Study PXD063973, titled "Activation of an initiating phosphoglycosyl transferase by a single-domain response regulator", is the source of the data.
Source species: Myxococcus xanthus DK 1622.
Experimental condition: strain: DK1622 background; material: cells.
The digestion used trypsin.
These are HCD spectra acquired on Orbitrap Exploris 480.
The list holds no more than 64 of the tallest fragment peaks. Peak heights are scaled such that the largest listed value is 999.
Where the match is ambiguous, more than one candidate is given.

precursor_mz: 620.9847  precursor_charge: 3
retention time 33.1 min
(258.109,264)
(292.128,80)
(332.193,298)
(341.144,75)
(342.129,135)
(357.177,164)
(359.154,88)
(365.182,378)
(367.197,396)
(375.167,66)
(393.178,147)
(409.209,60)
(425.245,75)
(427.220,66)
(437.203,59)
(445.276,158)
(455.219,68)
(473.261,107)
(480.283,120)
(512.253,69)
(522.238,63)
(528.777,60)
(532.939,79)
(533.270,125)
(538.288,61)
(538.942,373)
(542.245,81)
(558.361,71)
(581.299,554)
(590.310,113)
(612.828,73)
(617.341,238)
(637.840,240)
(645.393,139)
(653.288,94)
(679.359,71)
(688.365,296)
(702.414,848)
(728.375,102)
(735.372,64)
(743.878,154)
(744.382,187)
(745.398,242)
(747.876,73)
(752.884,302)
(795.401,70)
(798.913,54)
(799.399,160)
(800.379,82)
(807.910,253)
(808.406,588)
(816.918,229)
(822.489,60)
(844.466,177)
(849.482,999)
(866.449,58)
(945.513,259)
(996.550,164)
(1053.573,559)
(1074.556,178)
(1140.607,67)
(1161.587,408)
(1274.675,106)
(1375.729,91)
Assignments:
367.197  y3+
480.283  y4+
617.341  y5+
745.398  y6+
844.466  y7+
945.513  y8+
473.261  y8++
1074.556  y9+
1161.587  y10+
581.299  y10++
1274.675  y11+
637.840  y11++
1375.729  y12+
688.365  y12++
752.884  y13++
816.918  y14++
357.177  b3+
747.876  b13++
728.375  y6-NH3+
528.777  y9-H2O++
679.359  y12-H2O++
743.878  y13-H2O++
807.910  y14-H2O++
808.406  y14-NH3++
258.109  QE internal
341.144  QET-H2O internal
359.154  QET internal
744.382  y13-H2O++ 13C
Top candidate: DIQETLSETVQHIYGK
Confidence in the match: firm
Modifications: none
Theoretical neutral mass: 1859.9265 Da
Mass error: +3.1 ppm
Intensity explained: 50%
Cleavages seen: 12 of 15
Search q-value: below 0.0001
From protein: NAD dependent epimerase/dehydratase family protein (MXAN_1527, Q1DC44)
Protein positions: 307-322
Taxon: Myxococcus xanthus
Measured neutral mass: 1859.932 Da
Order not shown by the fragments: D1-I2, Y14-K16
Probably mixed in: TSGFFGSLLGAGK [z=2] - y4+ 332.193, b4+ 393.178, y5+ 445.276, y6+ 558.361, y7+ 645.393, y8+ 702.414, y9+ 849.482, y10+ 996.550, y11+ 1053.573, y12+ 1140.607